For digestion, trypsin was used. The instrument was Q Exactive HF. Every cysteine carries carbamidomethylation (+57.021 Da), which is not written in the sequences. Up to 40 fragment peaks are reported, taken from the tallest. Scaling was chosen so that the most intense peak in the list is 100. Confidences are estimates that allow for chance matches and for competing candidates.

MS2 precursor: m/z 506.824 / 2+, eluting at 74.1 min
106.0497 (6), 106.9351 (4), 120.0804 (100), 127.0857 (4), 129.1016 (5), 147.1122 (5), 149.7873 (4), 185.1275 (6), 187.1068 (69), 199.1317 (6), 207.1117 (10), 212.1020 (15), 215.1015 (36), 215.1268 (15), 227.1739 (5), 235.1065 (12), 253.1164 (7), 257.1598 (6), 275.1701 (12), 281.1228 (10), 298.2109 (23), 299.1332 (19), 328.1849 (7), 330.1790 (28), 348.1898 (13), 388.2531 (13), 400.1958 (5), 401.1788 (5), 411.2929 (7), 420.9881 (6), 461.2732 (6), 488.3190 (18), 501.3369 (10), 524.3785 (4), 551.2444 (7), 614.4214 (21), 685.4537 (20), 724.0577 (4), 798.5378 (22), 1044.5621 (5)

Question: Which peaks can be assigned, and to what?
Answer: 147.1122: y1 +K, 275.1701: y2 +Q, 388.2531: y3 +L, 501.3369: y4 +L, 614.4214: y5 +L, 685.4537: y6 +A, 798.5378: y7 +L, 215.1015: b2 +DV, 328.1849: b3 +L, 129.1016: y1-H2O, 257.1598: y2-H2O, 187.1068: a2, 298.2109: internal-LAL, 411.2929: internal-LALL

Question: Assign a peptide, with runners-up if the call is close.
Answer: DVLALLLQK (firm, 99%)

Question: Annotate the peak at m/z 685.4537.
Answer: m/z 685.4537, ion y6, the last 6 residues (ALLLQK), charge 1+.

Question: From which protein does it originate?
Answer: Myotrophin-like (LOC116286781, A0A6P8GY91, Actinia tenebrosa), residues 49 to 57.